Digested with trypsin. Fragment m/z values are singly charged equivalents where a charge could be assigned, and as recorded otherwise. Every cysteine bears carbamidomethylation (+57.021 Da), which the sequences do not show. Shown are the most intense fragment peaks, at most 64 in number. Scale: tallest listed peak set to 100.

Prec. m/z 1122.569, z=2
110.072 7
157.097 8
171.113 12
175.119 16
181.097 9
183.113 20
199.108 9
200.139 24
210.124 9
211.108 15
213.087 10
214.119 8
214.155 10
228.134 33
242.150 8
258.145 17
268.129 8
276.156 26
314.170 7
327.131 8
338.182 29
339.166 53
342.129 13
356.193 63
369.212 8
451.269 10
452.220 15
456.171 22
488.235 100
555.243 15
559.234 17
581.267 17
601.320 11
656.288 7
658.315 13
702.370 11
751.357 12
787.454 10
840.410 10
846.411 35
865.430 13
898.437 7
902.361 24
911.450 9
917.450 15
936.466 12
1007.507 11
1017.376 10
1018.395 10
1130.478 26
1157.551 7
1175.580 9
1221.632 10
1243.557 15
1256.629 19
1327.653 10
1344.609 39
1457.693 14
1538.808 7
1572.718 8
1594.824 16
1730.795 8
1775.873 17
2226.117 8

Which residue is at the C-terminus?
Lysine, written K.

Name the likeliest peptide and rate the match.
QVQLPDNEVTLAAYTIPDEK
Estimated confidence: very strong, 99%

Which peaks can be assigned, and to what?
y4: 488.235
b3: 356.193
b3-NH3: 339.166
b2: 228.134
b3-H2O: 338.182
y2: 276.156
a2: 200.139
internal PDNE: 456.171
y2-H2O: 258.145
y16: 1775.873
internal PDNEV: 555.243
b2-NH3: 211.108
internal PDE: 342.129
y7: 865.430
y8: 936.466
y9: 1007.507
y6: 702.370
y5: 601.320
y11: 1221.632
b4-H2O: 451.269
internal PD: 213.087
internal QL-CO: 214.155
b2-H2O: 210.124
internal QL: 242.150
internal PDN: 327.131
internal PDNEVT: 656.288

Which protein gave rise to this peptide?
Dyslexia-associated protein KIAA0319 isoform X1 (LOC118281822, A0A9R0DML4, Spodoptera frugiperda), residues 312 to 331 (other genes whose proteins hold it: 2).